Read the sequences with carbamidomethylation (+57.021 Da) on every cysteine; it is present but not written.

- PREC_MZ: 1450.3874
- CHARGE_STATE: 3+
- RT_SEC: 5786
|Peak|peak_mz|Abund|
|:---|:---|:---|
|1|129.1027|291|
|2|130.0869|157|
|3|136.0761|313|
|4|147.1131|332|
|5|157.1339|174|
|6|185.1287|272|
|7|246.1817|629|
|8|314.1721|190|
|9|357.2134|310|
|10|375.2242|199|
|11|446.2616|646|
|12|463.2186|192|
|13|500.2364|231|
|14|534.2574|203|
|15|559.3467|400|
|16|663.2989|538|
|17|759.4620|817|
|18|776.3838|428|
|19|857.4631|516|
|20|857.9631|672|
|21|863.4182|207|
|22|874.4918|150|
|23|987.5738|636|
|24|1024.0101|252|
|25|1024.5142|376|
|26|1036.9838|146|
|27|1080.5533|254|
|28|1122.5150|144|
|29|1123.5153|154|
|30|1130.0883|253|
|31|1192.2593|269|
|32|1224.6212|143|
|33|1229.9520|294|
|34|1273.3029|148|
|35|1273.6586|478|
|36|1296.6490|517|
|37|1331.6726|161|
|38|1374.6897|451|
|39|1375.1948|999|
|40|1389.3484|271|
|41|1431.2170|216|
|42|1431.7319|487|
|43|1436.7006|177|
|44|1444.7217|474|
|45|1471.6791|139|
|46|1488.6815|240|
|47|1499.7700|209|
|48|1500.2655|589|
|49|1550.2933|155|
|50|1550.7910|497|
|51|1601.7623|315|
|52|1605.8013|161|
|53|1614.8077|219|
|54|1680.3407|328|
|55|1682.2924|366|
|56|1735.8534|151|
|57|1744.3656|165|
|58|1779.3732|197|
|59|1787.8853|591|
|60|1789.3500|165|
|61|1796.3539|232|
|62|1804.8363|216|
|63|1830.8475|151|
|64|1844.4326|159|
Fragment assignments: y1-H2O 129.1027 | y1-NH3 130.0869 | Imm-Y 136.0761 | y1 147.1131 | a2 157.1339 | b2 185.1287 | y2 246.1817 | int AEL 314.1721 | y3-H2O 357.2134 | y3 375.2242 | y4 446.2616 | b4 463.2186 | b5 534.2574 | y5 559.3467 | b6 663.2989 | y7 759.4620 | b7 776.3838 | y15++ 857.4631 | y15++ iso1 857.9631 | b8 863.4182 | y8 874.4918 | y9 987.5738 | y18++ 1024.0101 | y18++ iso1 1024.5142 | b19-H2O++ 1036.9838 | y19++ 1080.5533 | b10 1122.5150 | b10 iso1 1123.5153 | y20++ 1130.0883 | y23++ 1273.6586 | y25++ 1374.6897 | y25++ iso1 1375.1948 | b13 1488.6815 | y27++ 1499.7700 | y27++ iso1 1500.2655 | y28++ 1550.2933 | y28++ iso1 1550.7910 | b14 1601.7623 | y29-NH3++ 1605.8013 | b33-NH3++ 1830.8475
Plausible peptides:
* ALYDAELSQMQTHISDTSVVLSMDNNRNLDLDSIIAEVK, probability 0.99
Molecular formula: C184H302N50O67S2
Calculated monoisotopic mass: 4348.1203 Da
Error: +4.6 ppm
Intensity explained: 69%
Cleavages seen: 24 of 38
Observed mass: 4348.140 Da
Residues the ladder does not order: A1-L2, Y3-D4, Q9-M10, S15-D16, T17-V19, S22-D24, N25-D30, S33-I34

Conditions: Taxon: Homo sapiens. Experimental condition: material: saliva; clinical group: healthy. Protease: trypsin. Tandem mass spectra were obtained by HCD.